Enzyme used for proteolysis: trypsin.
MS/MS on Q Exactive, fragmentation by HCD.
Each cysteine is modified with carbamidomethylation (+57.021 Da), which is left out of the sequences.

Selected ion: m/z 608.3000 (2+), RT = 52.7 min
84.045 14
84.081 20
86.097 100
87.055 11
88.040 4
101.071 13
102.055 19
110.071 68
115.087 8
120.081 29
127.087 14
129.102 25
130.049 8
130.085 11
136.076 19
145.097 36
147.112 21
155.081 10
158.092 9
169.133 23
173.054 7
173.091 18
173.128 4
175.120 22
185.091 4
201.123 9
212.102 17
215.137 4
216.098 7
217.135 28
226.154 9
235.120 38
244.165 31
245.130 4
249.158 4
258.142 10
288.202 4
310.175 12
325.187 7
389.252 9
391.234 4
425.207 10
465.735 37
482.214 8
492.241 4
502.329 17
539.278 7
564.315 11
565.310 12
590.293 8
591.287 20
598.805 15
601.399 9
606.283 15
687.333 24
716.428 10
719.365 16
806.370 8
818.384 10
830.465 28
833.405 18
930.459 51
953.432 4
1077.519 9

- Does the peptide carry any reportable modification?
  No reportable modification.

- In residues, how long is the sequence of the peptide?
  11 amino acid residues.

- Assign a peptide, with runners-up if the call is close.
  DGLPNLNESTR (99%)

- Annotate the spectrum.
  84.05 (E-18 immonium); 86.10 (L/I immonium); 87.06 (N immonium); 88.04 (a1); 102.06 (E immonium); 158.09 (y1-17); 173.05 (b2); 175.12 (y1); 258.14 (a3); 325.19 (internal LPN); 465.74 (y8^2); 492.24 (y4); 606.28 (y5); 719.37 (y6); 833.41 (y7); 930.46 (y8)

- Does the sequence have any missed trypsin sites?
  It has none.